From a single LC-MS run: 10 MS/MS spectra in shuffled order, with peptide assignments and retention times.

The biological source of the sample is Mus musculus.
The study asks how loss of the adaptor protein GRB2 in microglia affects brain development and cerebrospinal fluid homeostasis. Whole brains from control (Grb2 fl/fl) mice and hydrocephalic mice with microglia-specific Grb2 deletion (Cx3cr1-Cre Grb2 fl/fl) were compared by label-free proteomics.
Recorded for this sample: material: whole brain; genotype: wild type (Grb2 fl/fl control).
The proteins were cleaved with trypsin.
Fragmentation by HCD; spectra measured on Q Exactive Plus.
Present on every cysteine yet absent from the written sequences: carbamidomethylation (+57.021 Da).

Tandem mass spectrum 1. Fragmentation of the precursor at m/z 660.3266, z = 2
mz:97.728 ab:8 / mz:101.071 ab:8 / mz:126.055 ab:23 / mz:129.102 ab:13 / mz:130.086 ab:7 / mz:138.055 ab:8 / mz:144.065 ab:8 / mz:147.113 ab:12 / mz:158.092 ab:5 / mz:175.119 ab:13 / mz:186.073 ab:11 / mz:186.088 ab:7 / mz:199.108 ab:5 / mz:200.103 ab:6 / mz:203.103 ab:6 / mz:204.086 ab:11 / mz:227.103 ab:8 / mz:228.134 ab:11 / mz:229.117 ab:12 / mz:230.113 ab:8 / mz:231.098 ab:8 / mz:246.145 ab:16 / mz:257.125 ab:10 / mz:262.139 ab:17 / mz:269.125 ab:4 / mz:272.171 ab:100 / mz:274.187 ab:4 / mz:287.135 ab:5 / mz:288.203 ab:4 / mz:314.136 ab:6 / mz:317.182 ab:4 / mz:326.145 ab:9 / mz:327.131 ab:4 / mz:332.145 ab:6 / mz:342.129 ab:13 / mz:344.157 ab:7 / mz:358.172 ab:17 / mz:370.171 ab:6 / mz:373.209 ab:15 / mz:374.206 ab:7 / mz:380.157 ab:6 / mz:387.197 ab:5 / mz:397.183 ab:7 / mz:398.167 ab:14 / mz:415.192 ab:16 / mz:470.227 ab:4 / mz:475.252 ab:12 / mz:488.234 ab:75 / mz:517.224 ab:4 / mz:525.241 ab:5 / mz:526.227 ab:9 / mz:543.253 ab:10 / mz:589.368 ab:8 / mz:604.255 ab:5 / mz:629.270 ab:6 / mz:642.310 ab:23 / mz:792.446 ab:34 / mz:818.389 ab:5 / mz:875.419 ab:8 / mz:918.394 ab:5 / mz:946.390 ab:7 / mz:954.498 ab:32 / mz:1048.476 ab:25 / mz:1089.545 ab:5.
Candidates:
* TETLSSGKEDPR, very strong
Fragment ions:
ion	m/z
y(1) +R	175.119
y(2) +P	272.171
y(3) +D	387.197
y(8)	875.419
y(10) +TL	1089.545
b(2) +TE	231.098
b(3) +T	332.145
b(10)	1048.476
y(1)-NH3	158.092
y(3)-NH3	370.171
b(3)-H2O	314.136
a(2)	203.103
internal EDP	342.129
internal KEDP	470.227
RT (min): 20.7

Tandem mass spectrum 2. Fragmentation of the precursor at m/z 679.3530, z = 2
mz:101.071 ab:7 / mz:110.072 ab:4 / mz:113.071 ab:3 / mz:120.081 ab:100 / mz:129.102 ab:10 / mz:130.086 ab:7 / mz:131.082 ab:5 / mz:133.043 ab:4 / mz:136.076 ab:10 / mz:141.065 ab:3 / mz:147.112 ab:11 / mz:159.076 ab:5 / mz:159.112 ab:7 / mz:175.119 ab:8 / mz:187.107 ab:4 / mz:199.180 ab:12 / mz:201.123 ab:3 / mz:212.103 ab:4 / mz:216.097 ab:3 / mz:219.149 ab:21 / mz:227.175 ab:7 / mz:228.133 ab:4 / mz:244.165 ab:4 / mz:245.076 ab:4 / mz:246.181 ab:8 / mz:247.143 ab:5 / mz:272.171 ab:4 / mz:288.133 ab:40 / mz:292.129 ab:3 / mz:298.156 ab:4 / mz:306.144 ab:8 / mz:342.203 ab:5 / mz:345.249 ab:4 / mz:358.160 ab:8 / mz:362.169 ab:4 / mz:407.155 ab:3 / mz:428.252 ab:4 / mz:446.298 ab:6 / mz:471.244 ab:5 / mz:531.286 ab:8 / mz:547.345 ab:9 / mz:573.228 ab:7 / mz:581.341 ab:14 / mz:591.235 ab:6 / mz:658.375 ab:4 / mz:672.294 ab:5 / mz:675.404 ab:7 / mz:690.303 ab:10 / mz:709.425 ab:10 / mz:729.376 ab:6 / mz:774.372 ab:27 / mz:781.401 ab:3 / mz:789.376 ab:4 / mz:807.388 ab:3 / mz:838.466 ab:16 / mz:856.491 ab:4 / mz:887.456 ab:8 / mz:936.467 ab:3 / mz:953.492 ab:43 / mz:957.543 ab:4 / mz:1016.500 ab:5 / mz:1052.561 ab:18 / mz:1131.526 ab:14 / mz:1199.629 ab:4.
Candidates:
* GTFVDYQTTVVK, very strong
Fragment ions:
ion	m/z
y(1) +K	147.112
y(2) +V	246.181
y(3) +V	345.249
y(4) +T	446.298
y(5) +T	547.345
y(6) +Q	675.404
y(7) +Y	838.466
y(8) +D	953.492
y(9) +V	1052.561
y(10) +F	1199.629
b(2) +GT	159.076
b(3) +F	306.144
y(1)-H2O	129.102
y(1)-NH3	130.086
y(6)-NH3	658.375
y(8)-NH3	936.467
b(2)-H2O	141.065
b(3)-H2O	288.133
a(2)	131.082
internal TV	201.123
internal FV-CO	219.149
internal FV	247.143
internal YQ	292.129
internal FVD	362.169
internal DYQ	407.155
Imm-Q	101.071
Imm-F	120.081
Imm-Y	136.076
RT (min): 74.0

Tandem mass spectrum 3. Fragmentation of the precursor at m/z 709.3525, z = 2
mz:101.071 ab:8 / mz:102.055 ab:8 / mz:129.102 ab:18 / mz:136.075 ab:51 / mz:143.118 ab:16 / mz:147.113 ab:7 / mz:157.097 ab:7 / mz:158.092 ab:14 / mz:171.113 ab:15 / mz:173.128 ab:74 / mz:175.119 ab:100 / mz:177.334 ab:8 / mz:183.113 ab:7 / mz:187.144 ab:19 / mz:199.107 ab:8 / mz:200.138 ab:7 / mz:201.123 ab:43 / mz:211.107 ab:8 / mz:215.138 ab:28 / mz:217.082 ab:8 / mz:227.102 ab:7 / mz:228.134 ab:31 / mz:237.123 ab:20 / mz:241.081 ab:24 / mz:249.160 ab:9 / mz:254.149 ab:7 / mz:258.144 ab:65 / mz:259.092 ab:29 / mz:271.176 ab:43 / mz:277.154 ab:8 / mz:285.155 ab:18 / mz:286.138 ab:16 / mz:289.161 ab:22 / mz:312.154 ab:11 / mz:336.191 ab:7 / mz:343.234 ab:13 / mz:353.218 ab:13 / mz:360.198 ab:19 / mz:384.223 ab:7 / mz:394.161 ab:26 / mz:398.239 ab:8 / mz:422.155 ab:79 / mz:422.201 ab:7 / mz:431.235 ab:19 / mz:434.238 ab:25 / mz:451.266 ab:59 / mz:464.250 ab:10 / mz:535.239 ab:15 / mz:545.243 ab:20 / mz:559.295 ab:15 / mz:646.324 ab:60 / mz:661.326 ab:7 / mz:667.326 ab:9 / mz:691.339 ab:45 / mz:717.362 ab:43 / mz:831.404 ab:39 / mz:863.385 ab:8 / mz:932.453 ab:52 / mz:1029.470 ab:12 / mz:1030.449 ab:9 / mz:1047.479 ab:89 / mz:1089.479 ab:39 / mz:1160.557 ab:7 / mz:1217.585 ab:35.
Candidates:
* SLGLDTNASQAAGGR, very strong
Fragment ions:
ion	m/z
y(1) +R	175.119
y(3) +GG	289.161
y(4) +A	360.198
y(5) +A	431.235
y(6) +Q	559.295
y(7) +S	646.324
y(8) +A	717.362
y(9) +N	831.404
y(10) +T	932.453
y(11) +D	1047.479
y(12) +L	1160.557
y(13) +G	1217.585
b(2) +SL	201.123
b(3) +G	258.144
y(1)-NH3	158.092
y(11)-H2O	1029.470
y(11)-NH3	1030.449
b(2)-H2O	183.113
b(4)-H2O	353.218
a(2)	173.128
internal LG-CO	143.118
internal LG	171.113
internal DT	217.082
internal GLD	286.138
Imm-Q	101.071
RT (min): 50.2

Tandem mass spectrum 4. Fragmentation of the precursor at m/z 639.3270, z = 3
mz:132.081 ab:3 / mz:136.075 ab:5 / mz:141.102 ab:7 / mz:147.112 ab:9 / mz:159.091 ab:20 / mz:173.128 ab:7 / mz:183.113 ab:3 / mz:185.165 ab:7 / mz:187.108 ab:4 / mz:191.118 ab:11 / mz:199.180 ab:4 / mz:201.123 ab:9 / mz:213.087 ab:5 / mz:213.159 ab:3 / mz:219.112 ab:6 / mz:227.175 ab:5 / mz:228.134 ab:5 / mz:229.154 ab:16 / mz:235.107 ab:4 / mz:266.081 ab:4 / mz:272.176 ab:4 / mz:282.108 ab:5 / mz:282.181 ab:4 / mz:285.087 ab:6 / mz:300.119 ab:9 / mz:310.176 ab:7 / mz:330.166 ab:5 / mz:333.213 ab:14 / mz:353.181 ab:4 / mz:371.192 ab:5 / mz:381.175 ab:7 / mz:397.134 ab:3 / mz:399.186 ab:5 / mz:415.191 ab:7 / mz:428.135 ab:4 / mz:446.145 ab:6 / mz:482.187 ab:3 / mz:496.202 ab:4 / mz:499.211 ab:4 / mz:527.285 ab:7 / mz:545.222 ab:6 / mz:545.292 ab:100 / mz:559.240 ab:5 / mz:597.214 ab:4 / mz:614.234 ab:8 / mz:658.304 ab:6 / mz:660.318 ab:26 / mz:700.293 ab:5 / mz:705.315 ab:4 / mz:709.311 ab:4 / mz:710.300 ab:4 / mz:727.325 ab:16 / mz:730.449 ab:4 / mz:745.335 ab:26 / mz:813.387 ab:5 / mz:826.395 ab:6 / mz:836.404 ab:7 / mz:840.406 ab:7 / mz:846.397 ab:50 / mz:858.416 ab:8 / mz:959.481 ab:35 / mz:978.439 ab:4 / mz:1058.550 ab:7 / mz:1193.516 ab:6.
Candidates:
* ISVGSDADLVIWDPDSVK, very strong
Fragment ions:
ion	m/z
y(1) +K	147.112
y(3) +SV	333.213
y(5) +PD	545.292
y(6) +D	660.318
y(7) +W	846.397
y(8) +I	959.481
y(9) +V	1058.550
b(2) +IS	201.123
b(8)	745.335
b(9) +L	858.416
y(2)-NH3	229.154
y(5)-H2O	527.285
y(7)-NH3(2+)	415.191
b(2)-H2O	183.113
b(3)-H2O	282.181
b(8)-H2O	727.325
b(9)-H2O	840.406
a(2)	173.128
internal LV-CO	185.165
internal SV	187.108
internal DP	213.087
internal LV	213.159
internal PDS-H2O	282.108
internal PDS	300.119
internal PDSV	399.186
Imm-W	159.091
RT (min): 130.2

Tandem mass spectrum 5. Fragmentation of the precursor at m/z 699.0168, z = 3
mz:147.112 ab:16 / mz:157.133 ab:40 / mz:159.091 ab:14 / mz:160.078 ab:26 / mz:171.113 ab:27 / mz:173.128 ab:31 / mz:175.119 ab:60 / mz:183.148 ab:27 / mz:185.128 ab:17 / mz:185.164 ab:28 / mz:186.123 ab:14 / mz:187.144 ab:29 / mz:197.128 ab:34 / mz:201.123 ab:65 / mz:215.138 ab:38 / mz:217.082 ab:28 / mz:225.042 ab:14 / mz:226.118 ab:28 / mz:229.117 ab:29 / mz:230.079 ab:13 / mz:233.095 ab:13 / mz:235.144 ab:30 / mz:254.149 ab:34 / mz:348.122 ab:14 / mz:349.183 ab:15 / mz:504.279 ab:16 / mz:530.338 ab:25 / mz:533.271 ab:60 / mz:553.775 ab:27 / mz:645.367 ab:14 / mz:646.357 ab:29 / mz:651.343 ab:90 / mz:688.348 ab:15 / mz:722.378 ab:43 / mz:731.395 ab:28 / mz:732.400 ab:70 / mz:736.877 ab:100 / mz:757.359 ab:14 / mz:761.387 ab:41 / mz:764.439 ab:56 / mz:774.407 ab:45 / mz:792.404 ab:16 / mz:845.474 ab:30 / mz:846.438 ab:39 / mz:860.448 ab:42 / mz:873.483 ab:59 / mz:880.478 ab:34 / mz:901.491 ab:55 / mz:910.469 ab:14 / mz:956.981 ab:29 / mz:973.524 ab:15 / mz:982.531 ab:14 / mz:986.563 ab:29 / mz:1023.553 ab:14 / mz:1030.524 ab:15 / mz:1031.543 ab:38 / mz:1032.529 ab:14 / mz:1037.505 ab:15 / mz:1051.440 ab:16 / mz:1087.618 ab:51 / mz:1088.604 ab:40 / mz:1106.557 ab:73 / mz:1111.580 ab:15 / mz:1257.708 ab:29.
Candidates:
* MTDIM(+15.99)TEGITIVEDINKR, very strong
Fragment ions:
ion	m/z
y(1) +R	175.119
y(4) +INK	530.338
y(5) +D	645.367
y(6) +E	774.407
y(7) +V	873.483
y(8) +I	986.563
y(9) +T	1087.618
y(11) +GI	1257.708
b(2) +MT	233.095
b(3) +D	348.122
RT (min): 146.3

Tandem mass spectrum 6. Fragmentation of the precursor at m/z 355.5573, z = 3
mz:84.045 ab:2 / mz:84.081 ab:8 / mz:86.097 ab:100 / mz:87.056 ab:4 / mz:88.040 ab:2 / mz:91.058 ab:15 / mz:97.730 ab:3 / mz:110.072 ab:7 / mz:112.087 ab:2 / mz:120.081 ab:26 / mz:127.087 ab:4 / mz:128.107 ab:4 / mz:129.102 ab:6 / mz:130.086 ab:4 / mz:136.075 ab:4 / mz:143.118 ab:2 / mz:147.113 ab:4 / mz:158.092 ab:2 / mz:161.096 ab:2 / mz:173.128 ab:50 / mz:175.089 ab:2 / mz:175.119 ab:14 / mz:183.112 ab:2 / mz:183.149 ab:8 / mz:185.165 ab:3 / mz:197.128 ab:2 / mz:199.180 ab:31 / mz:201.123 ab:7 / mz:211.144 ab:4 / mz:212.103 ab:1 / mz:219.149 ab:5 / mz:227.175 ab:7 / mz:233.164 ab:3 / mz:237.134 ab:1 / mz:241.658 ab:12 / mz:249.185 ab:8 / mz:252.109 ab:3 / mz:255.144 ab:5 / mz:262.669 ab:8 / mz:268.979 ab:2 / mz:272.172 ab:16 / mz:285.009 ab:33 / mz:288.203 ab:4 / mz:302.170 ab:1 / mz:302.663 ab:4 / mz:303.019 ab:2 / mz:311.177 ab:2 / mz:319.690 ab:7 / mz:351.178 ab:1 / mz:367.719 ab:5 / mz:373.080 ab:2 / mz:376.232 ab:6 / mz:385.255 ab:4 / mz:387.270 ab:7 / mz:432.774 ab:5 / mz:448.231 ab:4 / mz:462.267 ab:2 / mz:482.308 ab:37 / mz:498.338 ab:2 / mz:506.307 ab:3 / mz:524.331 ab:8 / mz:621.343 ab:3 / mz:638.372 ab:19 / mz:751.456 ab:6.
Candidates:
* SIILNHVIR, very strong
Fragment ions:
ion	m/z
y(1) +R	175.119
y(2) +I	288.203
y(3) +V	387.270
y(4) +H	524.331
y(4)(2+)	262.669
y(5) +N	638.372
y(5)(2+)	319.690
y(6) +L	751.456
y(6)(2+)	376.232
y(7)(2+) +I	432.774
b(2) +SI	201.123
y(1)-NH3	158.092
y(5)-NH3	621.343
y(5)-NH3(2+)	311.177
y(6)-NH3(2+)	367.719
b(2)-H2O	183.112
a(2)	173.128
internal II-CO	199.180
internal II	227.175
internal HV	237.134
internal NH	252.109
internal NHV	351.178
Imm-L/I	86.097
Imm-N	87.056
Imm-H	110.072
Imm-R-NH3	112.087
RT (min): 70.2

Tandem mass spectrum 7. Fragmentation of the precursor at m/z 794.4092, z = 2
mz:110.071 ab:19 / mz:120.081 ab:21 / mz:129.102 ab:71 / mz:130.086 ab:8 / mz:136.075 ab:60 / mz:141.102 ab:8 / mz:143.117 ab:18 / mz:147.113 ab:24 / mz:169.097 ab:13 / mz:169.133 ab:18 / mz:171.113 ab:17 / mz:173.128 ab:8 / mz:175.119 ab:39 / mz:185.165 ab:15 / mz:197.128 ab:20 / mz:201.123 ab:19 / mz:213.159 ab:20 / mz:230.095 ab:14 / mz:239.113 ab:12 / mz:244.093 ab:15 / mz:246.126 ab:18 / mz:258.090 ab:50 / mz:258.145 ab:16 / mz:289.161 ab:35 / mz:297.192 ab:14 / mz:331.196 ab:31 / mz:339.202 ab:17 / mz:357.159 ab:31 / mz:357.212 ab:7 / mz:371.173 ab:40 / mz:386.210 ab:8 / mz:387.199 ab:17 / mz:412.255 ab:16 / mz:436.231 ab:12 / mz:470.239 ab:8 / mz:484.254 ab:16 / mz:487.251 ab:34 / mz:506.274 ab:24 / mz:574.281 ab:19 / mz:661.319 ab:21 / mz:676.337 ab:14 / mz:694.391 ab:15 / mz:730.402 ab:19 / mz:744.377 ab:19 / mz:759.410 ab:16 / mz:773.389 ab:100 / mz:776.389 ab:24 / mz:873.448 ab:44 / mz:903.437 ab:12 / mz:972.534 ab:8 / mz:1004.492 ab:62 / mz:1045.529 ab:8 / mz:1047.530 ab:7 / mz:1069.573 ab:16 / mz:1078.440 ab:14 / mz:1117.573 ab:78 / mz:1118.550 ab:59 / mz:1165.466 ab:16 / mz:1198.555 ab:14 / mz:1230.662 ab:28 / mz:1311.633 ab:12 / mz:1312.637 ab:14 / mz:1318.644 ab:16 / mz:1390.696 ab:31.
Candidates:
* GVISLSQELSSPDQK, strong
Fragment ions:
ion	m/z
y(1) +K	147.113
y(4) +PDQ	487.251
y(5) +S	574.281
y(6) +S	661.319
y(8) +EL	903.437
y(12)	1318.644
b(4)	357.212
y(1)-NH3	130.086
y(2)-NH3	258.145
b(4)-H2O	339.202
a(2)	129.102
Likely also present: VPCILMNNTQQLR (2+, m/z 793.91): y(1) 175.119, b(2) 197.128, b(3) 357.159, b(4) 470.239, y(6) 759.410, y(7) 873.448, y(8) 1004.492, y(9) 1117.573, y(10) 1230.662, y(11) 1390.696
RT (min): 90.3

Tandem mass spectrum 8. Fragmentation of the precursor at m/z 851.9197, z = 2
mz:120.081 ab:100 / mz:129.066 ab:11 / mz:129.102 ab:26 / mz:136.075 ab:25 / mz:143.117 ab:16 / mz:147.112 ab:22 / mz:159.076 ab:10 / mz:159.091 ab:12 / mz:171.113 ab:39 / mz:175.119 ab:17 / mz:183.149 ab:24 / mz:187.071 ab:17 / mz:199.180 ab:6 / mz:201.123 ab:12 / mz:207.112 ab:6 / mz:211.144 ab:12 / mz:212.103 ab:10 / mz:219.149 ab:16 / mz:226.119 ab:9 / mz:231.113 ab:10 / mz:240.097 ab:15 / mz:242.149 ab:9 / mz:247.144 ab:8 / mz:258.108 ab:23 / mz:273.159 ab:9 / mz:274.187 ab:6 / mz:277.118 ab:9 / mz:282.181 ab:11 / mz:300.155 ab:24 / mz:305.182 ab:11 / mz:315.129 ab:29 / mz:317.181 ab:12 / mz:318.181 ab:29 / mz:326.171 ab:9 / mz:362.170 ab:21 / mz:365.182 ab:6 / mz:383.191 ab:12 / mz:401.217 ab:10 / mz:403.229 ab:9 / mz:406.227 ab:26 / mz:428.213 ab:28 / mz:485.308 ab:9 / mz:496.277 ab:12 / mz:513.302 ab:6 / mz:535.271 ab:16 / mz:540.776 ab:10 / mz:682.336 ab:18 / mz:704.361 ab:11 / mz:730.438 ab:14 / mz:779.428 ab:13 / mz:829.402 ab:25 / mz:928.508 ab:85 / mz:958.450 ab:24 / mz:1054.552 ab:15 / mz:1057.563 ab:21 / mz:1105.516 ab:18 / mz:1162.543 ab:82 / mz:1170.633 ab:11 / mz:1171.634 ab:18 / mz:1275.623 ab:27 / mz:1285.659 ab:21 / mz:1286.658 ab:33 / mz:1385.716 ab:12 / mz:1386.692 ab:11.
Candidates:
* LGEQLGFEFFETSAK, very strong
Fragment ions:
ion	m/z
y(1) +K	147.112
y(3) +SA	305.182
y(4) +T	406.227
y(5) +E	535.271
y(6) +F	682.336
y(7) +F	829.402
y(8) +E	958.450
y(9) +F	1105.516
y(10) +G	1162.543
y(11) +L	1275.623
b(2) +LG	171.113
b(3) +E	300.155
b(4) +Q	428.213
y(1)-H2O	129.102
y(2)-NH3	201.123
a(2)	143.117
internal GEQ	315.129
Imm-F	120.081
Likely also present: AVFVDLEPTVIDEVR (2+, m/z 851.46): y(1) 175.119, y(2) 274.187, b(3) 318.181, y(3) 403.229, y(8) 928.508, y(10) 1170.633, y(11) 1285.659
RT (min): 139.0

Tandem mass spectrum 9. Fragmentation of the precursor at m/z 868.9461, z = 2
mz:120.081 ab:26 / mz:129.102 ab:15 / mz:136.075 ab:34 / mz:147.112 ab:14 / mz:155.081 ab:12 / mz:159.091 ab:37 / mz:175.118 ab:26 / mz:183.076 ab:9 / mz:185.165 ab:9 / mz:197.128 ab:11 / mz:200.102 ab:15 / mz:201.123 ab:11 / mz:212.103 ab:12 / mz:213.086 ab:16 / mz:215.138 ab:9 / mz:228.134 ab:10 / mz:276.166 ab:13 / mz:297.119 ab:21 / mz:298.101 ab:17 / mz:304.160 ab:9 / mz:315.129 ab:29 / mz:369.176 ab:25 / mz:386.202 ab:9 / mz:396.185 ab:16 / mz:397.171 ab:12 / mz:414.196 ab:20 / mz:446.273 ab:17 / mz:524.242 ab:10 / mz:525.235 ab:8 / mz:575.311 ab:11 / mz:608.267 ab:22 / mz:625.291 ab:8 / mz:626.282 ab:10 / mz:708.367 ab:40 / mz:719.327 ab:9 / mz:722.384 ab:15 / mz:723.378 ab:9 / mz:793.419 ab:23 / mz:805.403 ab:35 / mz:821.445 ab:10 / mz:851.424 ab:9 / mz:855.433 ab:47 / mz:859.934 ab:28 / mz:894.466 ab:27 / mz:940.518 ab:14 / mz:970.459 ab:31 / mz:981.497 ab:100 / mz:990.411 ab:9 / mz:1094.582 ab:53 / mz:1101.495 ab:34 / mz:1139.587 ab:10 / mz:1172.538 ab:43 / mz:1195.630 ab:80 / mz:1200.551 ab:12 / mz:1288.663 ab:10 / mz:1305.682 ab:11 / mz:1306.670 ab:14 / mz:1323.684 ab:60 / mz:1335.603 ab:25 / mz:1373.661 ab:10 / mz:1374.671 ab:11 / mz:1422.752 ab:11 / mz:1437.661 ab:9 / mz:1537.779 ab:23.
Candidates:
* QADVQTLSTAFEAVTR, very strong
Fragment ions:
ion	m/z
y(1) +R	175.118
y(2) +T	276.166
y(4) +AV	446.273
y(5) +E	575.311
y(6) +F	722.384
y(7) +A	793.419
y(8) +T	894.466
y(9) +S	981.497
y(10) +L	1094.582
y(11) +T	1195.630
y(12) +Q	1323.684
y(13) +V	1422.752
y(14) +D	1537.779
b(2) +QA	200.102
b(3) +D	315.129
b(4) +V	414.196
y(12)-H2O	1305.682
y(12)-NH3	1306.670
b(2)-NH3	183.076
b(3)-H2O	297.119
b(3)-NH3	298.101
b(4)-H2O	396.185
b(4)-NH3	397.171
b(5)-H2O	524.242
b(6)-H2O	625.291
b(6)-NH3	626.282
a(4)	386.202
prec-H2O(2+)	859.934
internal TL-H2O	197.128
internal LS	201.123
internal TL	215.138
internal VQ	228.134
Imm-F	120.081
RT (min): 122.2

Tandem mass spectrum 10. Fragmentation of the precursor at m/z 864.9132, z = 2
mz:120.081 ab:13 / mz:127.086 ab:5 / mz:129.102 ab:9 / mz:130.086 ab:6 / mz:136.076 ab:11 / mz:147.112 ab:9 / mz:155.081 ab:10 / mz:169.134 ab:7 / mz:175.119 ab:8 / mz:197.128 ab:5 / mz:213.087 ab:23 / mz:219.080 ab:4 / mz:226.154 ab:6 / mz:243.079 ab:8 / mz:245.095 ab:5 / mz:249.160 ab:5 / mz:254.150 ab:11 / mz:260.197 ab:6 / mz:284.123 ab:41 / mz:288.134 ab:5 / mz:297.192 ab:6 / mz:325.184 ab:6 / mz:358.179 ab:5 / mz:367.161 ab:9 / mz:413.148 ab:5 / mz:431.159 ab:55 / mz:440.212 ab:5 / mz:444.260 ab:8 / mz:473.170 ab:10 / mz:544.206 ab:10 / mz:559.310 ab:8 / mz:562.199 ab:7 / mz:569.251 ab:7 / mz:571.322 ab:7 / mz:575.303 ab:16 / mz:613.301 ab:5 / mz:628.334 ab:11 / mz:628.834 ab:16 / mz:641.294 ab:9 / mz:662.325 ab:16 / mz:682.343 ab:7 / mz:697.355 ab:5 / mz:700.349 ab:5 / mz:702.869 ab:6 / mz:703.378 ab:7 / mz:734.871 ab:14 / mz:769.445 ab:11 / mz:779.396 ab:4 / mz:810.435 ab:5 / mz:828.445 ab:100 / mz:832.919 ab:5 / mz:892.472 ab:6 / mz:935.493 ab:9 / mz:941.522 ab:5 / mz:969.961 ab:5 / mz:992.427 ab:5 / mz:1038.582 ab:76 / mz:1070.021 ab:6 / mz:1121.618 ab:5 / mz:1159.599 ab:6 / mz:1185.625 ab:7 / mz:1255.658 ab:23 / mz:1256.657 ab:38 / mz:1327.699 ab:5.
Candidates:
* (+42.01)-SMPDAM(+15.99)PLPGVGEELK, very strong
Fragment ions:
ion	m/z
y(1) +K	147.112
y(2) +L	260.197
y(5) +GEE	575.303
y(8) +PGV	828.445
y(9) +L	941.522
y(10) +P	1038.582
y(11) +M(+15.99)	1185.625
y(12) +A	1256.657
y(12)(2+)	628.834
y(14)(2+) +PD	734.871
b(4)	473.170
b(5) +A	544.206
y(1)-H2O	129.102
y(1)-NH3	130.086
y(8)-H2O	810.435
y(11)-CH4SO	1121.618
y(14)-CH4SO(2+)	702.869
b(2)-H2O	243.079
internal PD	213.087
internal AM(+15.99)	219.080
internal M(+15.99)P	245.095
internal PDA	284.123
internal M(+15.99)PL	358.179
internal PDAM(+15.99)	431.159
internal PGVGE	440.212
internal PDAM(+15.99)PL	641.294
Likely also present: GPVFAPPYEPLPESVK (2+, m/z 863.96): b(2) 155.081, b(3) 254.150, y(5) 559.310, y(7) 769.445, y(11) 1255.658
RT (min): 113.5